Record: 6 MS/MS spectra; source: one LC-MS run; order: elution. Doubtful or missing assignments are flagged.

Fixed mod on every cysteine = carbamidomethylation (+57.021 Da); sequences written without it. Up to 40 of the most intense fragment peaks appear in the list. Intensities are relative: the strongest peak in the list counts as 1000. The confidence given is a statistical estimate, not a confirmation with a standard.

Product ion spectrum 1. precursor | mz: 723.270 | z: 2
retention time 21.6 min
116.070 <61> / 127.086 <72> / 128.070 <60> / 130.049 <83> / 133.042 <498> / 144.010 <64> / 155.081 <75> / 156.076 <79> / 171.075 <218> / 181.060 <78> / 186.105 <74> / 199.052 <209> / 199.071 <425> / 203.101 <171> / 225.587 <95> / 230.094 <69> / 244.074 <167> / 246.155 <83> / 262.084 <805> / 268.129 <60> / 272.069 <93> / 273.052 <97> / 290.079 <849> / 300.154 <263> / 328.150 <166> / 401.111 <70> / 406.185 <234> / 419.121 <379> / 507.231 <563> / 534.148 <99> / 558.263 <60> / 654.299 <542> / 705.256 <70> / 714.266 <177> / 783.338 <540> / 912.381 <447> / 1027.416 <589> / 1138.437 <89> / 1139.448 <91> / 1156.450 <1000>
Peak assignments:
133.042,a1
246.155,y2
262.084,a2
272.069,b2-H2O
290.079,b2
401.111,b3-H2O
406.185,y3
419.121,b3
507.231,y4
534.148,b4
654.299,y5
714.266,prec-H2O^2
783.338,y6
912.381,y7
1027.416,y8
1138.437,y9-H2O
1139.448,y9-H2O+i
1156.450,y9
ID: CEEDEEFTCRA
ID confidence: 99%
Measured neutral mass: 1444.525 Da

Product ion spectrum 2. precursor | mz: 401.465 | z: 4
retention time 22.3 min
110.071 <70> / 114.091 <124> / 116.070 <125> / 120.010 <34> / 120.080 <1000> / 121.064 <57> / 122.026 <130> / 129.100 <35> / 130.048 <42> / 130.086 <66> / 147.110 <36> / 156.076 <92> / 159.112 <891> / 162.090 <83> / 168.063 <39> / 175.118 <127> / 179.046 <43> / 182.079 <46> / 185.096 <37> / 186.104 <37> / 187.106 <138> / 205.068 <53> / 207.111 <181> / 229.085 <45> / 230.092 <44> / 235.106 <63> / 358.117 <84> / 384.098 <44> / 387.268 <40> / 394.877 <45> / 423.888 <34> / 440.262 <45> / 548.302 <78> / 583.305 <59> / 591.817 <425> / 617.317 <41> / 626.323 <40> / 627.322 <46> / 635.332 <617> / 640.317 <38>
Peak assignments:
110.071,imm H
120.080,imm F
159.112,a2
175.118,y1
187.106,b2
207.111,internal FS-CO
235.106,internal FS
387.268,y3
394.877,y10^3
423.888,y11^3
440.262,y7^2
548.302,y9^2
583.305,y10-NH3^2
591.817,y10^2
626.323,y11-H2O^2
635.332,y11^2
ID: SVFSSSERAHQVLR
ID confidence: 99%
Measured neutral mass: 1601.831 Da

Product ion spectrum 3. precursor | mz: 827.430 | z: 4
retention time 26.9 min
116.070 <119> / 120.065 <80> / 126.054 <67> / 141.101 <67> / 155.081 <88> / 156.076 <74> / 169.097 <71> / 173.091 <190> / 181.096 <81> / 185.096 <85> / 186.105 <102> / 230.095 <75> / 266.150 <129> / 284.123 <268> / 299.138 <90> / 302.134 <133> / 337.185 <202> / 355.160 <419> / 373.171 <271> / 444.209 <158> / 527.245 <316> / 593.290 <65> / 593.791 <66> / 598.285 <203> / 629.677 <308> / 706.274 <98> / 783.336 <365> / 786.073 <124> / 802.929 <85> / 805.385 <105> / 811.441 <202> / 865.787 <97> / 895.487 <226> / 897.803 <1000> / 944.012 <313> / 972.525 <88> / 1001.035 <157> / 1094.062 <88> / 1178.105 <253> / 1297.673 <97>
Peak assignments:
120.065,y1
141.101,internal AP-CO
155.081,internal GP
169.097,internal AP
173.091,a2
266.150,internal APP
284.123,b3-H2O
302.134,b3
337.185,internal APPA
355.160,b4-H2O
373.171,b4
444.209,b5
527.245,b6-H2O
598.285,b7-H2O
629.677,y17^3
802.929,y14-NH3^2
811.441,y14^2
895.487,y16^2
897.803,y27^3
944.012,y17^2
972.525,y18^2
1001.035,y19^2
1094.062,y21^2
1178.105,y23^2
1297.673,y26^2
ID: [+42.0106]-SATAATAPPAAPAGEGGPPAPPPNLTSNRRLQQT
ID confidence: 90%
Measured neutral mass: 3305.691 Da

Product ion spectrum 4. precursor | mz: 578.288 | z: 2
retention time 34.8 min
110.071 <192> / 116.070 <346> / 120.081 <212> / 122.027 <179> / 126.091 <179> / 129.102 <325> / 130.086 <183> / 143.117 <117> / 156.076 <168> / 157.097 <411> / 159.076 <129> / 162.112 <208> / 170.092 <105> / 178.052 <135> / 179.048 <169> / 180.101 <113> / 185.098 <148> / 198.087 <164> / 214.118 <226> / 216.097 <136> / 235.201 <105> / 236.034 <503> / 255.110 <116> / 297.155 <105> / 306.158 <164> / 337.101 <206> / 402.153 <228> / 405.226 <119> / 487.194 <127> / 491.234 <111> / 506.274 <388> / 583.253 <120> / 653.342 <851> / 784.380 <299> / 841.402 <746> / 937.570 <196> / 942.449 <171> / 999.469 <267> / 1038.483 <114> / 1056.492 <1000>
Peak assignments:
120.081,imm F
129.102,a2
157.097,b2
159.076,internal GT
198.087,internal GGT-H2O
214.118,b3
216.097,internal GGT
297.155,b4-H2O
306.158,y2
405.226,y3
491.234,y9-H2O^2
506.274,y4
653.342,y5
784.380,y6
841.402,y7
942.449,y8
999.469,y9
1038.483,y10-H2O
1056.492,y10
ID: VGGTGMFTVRM
ID confidence: 99%
Measured neutral mass: 1154.561 Da

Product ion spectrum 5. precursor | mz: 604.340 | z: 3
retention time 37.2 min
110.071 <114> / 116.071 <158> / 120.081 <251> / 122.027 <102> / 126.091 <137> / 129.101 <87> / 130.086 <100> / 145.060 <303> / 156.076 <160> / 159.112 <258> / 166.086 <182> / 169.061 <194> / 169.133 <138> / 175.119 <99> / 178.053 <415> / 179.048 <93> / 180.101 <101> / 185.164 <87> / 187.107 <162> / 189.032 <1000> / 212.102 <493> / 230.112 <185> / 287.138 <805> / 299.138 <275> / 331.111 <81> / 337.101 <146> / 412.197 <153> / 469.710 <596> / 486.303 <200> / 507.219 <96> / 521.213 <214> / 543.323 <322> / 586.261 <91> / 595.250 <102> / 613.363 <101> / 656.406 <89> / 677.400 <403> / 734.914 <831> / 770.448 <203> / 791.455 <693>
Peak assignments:
175.119,y1
212.102,b2-H2O
230.112,b2
486.303,y4
543.323,y5
656.406,y6
677.400,y12^2
734.914,y13^2
770.448,y7
791.455,y14^2
ID: [+43.0058]-SVIDQSRVLNLGPITR
ID confidence: 99%
Measured neutral mass: 1809.998 Da

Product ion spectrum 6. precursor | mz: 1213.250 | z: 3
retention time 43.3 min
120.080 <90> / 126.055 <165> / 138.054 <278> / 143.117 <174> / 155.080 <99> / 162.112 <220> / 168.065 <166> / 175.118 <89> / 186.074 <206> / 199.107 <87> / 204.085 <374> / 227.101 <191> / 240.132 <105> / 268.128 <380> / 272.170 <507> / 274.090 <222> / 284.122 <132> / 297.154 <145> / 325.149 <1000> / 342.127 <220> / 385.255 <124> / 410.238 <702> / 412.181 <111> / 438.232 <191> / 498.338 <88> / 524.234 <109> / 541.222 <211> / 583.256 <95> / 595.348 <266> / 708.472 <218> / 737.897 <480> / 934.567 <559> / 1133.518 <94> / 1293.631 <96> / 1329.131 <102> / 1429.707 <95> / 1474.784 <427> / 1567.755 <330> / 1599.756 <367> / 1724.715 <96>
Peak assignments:
120.080,imm F
155.080,internal PG
175.118,y1
199.107,internal PE-CO
227.101,internal PE
268.128,b3-H2O
272.170,y2
284.122,internal PGE
325.149,b4-H2O
342.127,internal PED
385.255,y3
412.181,internal PGEQ
438.232,b5-H2O
498.338,y4
541.222,internal PGEQE
708.472,y6
737.897,y13^2
934.567,y8
1474.784,y13
ID: Q[+0.9840]GVGIPEDSIFTMADRGECVPGEQEPEPILIPR
ID confidence: 45%
Competing matches: QGVGIPEDSIFTMADRGECVPGEQEPEPILIPR with an M+1 precursor - 10%
The extra dalton could be deamidation or an isotope peak.
Measured neutral mass: 3636.728 Da

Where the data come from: The analysed material came from Homo sapiens. The sample: material: urine; clinical group: healthy; extract: endogenous peptide fraction (ultrafiltrate); fraction: fraction 6; method: LC-MS/MS, Q Exactive. How were the ions fragmented? By HCD.